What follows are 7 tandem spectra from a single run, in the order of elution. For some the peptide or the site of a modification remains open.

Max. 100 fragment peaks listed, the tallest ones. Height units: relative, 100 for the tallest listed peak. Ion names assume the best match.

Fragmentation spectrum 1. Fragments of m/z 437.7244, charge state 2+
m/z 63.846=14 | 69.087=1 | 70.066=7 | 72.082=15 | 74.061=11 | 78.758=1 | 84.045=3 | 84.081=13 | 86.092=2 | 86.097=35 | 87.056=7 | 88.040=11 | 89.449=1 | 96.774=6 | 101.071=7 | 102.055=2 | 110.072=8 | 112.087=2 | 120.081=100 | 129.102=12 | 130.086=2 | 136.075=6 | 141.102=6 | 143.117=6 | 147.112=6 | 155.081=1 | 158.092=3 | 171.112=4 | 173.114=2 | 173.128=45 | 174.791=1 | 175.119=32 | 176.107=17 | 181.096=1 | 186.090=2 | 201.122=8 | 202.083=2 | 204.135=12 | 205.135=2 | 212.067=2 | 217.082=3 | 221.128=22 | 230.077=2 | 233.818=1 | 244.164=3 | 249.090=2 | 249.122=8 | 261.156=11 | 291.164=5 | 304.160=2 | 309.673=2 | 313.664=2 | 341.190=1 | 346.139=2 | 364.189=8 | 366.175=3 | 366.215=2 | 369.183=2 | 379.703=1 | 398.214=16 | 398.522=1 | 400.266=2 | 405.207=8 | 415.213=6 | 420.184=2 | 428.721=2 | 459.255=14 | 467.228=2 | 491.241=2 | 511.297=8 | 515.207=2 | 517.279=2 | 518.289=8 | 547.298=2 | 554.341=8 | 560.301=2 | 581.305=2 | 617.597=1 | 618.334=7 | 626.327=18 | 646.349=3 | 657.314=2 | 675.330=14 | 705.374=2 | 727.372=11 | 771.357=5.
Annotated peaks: 147.112 -> y1, 204.135 -> y2, 398.214 -> y3, 511.297 -> y4, 626.327 -> y5, 313.664 -> y5^2, 727.372 -> y6, 364.189 -> y6^2, 249.122 -> b2, 129.102 -> y1-H2O, 130.086 -> y1-NH3, 346.139 -> b3-H2O, 221.128 -> a2, 428.721 -> p-H2O^2, 74.061 -> Imm-T, 84.081 -> Imm-K-NH3, 86.097 -> Imm-L/I, 88.040 -> Imm-D, 110.072 -> Imm-H, 120.081 -> Imm-F
Likeliest peptide: FTDLH[Carbamidomethyl]GK
Probability: 0.70
Measured neutral mass: 873.434 Da

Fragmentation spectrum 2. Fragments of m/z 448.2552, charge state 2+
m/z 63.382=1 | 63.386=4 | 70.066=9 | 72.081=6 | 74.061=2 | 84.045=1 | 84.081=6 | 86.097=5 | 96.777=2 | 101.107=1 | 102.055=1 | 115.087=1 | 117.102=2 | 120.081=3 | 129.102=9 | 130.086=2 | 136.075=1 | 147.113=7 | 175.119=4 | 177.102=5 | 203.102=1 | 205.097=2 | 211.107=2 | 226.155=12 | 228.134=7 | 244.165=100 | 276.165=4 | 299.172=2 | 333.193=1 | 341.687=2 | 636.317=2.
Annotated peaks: 147.113 -> y1, 636.317 -> b6, 129.102 -> y1-H2O, 130.086 -> y1-NH3, 84.081 -> Imm-K-NH3, 86.097 -> Imm-L/I, 101.107 -> Imm-K
Likeliest peptide: [Carbamidomethyl]-AADHALLK
Probability: 0.25
Other contenders: AADH[Carbamidomethyl]ALLK, probability 0.10
Same sequence; the site is what is uncertain.
Measured neutral mass: 894.496 Da

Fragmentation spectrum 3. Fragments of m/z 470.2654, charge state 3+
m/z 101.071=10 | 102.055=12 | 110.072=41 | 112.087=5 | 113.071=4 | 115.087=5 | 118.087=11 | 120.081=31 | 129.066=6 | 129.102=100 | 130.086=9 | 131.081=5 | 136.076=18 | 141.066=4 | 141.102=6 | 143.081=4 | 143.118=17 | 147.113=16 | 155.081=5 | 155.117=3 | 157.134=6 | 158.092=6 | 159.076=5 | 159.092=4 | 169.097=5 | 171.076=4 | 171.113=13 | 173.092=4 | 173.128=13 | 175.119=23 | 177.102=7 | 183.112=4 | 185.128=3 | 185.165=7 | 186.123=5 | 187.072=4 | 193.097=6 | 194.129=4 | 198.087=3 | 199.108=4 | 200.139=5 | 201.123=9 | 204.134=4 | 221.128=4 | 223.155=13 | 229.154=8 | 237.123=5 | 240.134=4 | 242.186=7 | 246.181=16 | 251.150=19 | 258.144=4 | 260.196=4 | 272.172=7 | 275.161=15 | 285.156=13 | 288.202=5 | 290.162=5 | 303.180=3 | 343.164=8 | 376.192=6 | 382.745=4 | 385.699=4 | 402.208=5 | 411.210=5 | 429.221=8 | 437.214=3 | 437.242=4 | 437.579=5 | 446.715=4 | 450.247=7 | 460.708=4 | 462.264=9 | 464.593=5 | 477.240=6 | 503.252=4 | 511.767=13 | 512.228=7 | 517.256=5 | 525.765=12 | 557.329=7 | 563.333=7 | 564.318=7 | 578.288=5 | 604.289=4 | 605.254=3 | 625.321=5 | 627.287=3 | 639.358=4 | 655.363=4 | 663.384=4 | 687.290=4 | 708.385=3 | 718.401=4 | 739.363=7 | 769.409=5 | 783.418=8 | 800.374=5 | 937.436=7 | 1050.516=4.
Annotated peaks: 118.087 -> y1, 246.181 -> y2, 251.150 -> b2, 437.214 -> b4, 376.192 -> b6^2, 937.436 -> b8, 1050.516 -> b9, 525.765 -> b9^2, 229.154 -> y2-NH3, 460.708 -> b8-NH3^2, 517.256 -> b9-NH3^2, 223.155 -> a2, 464.593 -> p-NH3^3, 102.055 -> Imm-E, 110.072 -> Imm-H
Likeliest peptide: HLADK[Carbamidomethyl]EADILKV
Probability: 0.35
Other contenders: HLADKE[Carbamidomethyl]ADILKV, probability 0.30; HLADKEAD[Carbamidomethyl]ILKV, probability 0.05
Same sequence; the site is what is uncertain.
Measured neutral mass: 1407.774 Da

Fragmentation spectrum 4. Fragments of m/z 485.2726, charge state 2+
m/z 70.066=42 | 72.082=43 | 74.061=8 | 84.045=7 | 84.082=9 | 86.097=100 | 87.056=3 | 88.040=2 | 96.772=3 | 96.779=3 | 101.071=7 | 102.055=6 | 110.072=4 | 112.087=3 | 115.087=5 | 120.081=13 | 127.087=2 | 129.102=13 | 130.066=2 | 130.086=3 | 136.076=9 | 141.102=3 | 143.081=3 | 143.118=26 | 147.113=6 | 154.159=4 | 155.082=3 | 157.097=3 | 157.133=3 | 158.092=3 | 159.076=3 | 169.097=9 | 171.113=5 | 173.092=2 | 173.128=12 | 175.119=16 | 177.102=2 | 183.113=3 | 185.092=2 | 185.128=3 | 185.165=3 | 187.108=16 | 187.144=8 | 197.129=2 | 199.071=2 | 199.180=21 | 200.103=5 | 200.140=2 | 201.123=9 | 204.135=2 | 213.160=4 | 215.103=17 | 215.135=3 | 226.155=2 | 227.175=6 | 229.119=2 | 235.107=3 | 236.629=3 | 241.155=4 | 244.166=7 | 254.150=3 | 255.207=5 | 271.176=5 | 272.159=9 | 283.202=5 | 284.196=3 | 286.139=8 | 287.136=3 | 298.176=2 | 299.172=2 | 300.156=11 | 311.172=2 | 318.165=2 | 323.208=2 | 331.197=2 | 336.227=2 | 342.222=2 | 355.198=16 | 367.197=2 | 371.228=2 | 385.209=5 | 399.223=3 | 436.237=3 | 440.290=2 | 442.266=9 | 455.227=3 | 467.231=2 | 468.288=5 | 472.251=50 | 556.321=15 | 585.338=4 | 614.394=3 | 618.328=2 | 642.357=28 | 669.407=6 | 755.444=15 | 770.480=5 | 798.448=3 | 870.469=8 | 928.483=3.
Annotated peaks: 175.119 -> y1, 472.251 -> y4, 236.629 -> y4^2, 585.338 -> y5, 642.357 -> y6, 755.444 -> y7, 870.469 -> y8, 215.103 -> b2, 385.209 -> b4, 158.092 -> y1-NH3, 287.136 -> y2-NH3, 455.227 -> y4-NH3, 367.197 -> b4-H2O, 187.108 -> a2, 141.102 -> internal PA-CO, 143.118 -> internal LG-CO, 169.097 -> internal PA, 171.113 -> internal LG, 201.123 -> internal DL-CO, 229.119 -> internal DL, 284.196 -> internal LGL, 286.139 -> internal DLG, 399.223 -> internal DLGL, 70.066 -> Imm-P, 72.082 -> Imm-V, 84.045 -> Imm-E-H2O, 86.097 -> Imm-L/I, 88.040 -> Imm-D, 102.055 -> Imm-E, 112.087 -> Imm-R-NH3
Likeliest peptide: VDLGLPAER
Probability: 0.99
Formula: C42H72N12O14; Monoisotopic mass: 968.5291 Da; Measured neutral mass: 968.531 Da; Cleavage: one end was not made by the enzyme

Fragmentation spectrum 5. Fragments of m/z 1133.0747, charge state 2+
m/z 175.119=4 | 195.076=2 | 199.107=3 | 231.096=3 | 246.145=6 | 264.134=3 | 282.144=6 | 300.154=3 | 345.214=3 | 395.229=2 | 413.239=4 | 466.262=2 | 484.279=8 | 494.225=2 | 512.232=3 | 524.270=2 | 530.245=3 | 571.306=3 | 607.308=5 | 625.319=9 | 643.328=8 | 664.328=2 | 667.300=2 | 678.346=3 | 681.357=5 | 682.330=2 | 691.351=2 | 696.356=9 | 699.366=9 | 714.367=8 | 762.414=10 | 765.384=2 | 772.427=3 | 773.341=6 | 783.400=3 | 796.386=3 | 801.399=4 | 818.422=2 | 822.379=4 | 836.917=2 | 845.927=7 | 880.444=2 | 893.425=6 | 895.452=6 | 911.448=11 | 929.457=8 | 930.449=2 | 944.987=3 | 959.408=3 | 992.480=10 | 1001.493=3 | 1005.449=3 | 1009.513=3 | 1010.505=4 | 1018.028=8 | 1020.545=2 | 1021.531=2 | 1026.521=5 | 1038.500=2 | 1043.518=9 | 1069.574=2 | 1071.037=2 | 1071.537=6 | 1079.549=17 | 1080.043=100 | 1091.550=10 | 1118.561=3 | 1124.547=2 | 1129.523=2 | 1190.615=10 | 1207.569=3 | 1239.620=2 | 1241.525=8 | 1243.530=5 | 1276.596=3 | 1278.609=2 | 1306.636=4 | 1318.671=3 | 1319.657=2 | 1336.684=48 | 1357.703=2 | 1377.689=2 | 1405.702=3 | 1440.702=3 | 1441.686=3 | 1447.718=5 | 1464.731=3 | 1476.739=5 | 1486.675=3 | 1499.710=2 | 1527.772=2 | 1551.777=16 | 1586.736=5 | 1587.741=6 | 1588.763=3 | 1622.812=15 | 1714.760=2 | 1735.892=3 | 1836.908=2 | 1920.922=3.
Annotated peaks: 246.145 -> y2, 345.214 -> y3, 1336.684 -> y13, 1464.731 -> y14, 1551.777 -> y15, 1622.812 -> y16, 1735.892 -> y17, 1018.028 -> y20^2, 231.096 -> b2, 530.245 -> b5, 643.328 -> b6, 714.367 -> b7, 801.399 -> b8, 929.457 -> b9, 1026.521 -> b10, 1239.620 -> b12, 1920.922 -> b19, 1010.505 -> b20^2, 1318.671 -> y13-H2O, 1319.657 -> y13-NH3, 1447.718 -> y14-NH3, 512.232 -> b5-H2O, 625.319 -> b6-H2O, 696.356 -> b7-H2O, 1001.493 -> b20-H2O^2, 300.154 -> a3, 1124.547 -> p-NH3^2, 413.239 -> internal PTTL, 484.279 -> internal PTTLA, 571.306 -> internal PTTLAS
Likeliest peptide: TEPTTLASQPNVDTSHAAVVVQ
Probability: 0.99
Formula: C96H157N27O36; Monoisotopic mass: 2264.1285 Da; Measured neutral mass: 2264.135 Da; Cleavage: one end was not made by the enzyme

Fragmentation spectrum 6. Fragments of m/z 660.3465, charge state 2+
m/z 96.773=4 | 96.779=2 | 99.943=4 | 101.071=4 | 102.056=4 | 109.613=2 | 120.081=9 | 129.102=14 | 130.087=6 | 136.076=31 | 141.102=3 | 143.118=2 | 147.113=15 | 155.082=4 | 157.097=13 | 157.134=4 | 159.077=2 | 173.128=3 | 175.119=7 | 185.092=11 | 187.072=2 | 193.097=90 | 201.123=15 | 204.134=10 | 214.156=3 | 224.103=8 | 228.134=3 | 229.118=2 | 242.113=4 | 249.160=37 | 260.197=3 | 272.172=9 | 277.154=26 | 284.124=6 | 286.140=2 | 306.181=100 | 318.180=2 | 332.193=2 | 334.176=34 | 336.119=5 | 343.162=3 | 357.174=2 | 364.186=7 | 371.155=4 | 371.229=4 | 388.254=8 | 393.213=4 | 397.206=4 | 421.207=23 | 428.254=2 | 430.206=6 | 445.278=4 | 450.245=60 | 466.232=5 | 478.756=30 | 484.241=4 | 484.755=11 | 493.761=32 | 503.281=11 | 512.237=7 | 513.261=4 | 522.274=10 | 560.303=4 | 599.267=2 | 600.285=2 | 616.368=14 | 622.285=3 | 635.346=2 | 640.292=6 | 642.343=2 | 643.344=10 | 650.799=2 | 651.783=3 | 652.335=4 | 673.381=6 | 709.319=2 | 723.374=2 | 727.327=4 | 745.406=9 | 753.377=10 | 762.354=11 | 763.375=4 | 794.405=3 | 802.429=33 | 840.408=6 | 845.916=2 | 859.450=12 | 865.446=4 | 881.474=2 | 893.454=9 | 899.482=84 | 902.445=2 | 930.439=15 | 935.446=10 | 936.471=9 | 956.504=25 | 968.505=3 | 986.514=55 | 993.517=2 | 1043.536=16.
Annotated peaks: 147.113 -> y1, 260.197 -> y2, 388.254 -> y3, 503.281 -> y4, 616.368 -> y5, 745.406 -> y6, 802.429 -> y7, 899.482 -> y8, 450.245 -> y8^2, 986.514 -> y9, 493.761 -> y9^2, 334.176 -> b2, 421.207 -> b3, 129.102 -> y1-H2O, 130.087 -> y1-NH3, 371.229 -> y3-NH3, 881.474 -> y8-H2O, 968.505 -> y9-H2O, 484.755 -> y9-H2O^2, 193.097 -> a1, 306.181 -> a2, 393.213 -> a3, 155.082 -> internal PG, 157.097 -> internal SP-CO, 159.077 -> internal GE-CO, 173.128 -> internal LS-CO, 185.092 -> internal SP, 187.072 -> internal GE, 201.123 -> internal LS, 224.103 -> internal SPG-H2O, 229.118 -> internal LD, 242.113 -> internal SPG, 284.124 -> internal PGE, 357.174 -> internal LDQ, 371.155 -> internal SPGE, 397.206 -> internal PGEL, 512.237 -> internal PGELD, 640.292 -> internal PGELDQ, 101.071 -> Imm-Q, 102.056 -> Imm-E, 136.076 -> Imm-Y
Likeliest peptide: [Carbamidomethyl]-YLSPGELDQIK
Probability: 0.75
Measured neutral mass: 1318.678 Da

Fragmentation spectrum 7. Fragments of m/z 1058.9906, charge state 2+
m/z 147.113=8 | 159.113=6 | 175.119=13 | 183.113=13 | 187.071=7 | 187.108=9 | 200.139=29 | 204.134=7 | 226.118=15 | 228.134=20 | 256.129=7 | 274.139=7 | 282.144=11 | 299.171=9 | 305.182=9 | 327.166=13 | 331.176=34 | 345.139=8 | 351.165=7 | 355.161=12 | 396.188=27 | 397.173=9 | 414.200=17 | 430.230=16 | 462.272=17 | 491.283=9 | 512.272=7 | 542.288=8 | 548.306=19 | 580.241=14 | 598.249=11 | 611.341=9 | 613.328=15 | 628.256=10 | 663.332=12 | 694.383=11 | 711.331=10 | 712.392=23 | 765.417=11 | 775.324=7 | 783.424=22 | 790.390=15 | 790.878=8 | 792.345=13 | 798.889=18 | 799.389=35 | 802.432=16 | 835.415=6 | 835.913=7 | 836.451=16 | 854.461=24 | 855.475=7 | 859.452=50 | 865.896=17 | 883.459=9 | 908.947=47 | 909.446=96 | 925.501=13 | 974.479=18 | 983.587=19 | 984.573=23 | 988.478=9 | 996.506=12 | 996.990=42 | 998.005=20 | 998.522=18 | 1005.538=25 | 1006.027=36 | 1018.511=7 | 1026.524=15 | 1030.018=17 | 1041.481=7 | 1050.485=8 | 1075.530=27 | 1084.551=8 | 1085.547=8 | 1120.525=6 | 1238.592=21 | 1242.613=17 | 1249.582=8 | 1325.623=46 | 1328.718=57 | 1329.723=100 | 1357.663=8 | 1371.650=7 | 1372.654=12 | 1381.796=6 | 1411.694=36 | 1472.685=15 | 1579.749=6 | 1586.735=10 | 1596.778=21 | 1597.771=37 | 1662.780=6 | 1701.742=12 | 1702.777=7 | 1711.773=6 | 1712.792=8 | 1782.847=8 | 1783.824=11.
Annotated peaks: -
Likeliest peptide: no peptide assigned
Measured neutral mass: 2115.967 Da

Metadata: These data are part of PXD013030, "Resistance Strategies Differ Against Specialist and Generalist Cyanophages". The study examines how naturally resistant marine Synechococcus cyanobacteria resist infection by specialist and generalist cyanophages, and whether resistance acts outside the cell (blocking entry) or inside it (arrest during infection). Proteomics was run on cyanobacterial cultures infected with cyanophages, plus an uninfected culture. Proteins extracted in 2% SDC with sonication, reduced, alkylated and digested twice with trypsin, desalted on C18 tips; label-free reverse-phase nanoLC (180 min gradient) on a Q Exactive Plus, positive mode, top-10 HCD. Recorded for this sample: organism: Synechococcus; treatment: cyanophage infection. Enzyme used for proteolysis: trypsin. Fragmentation type: HCD.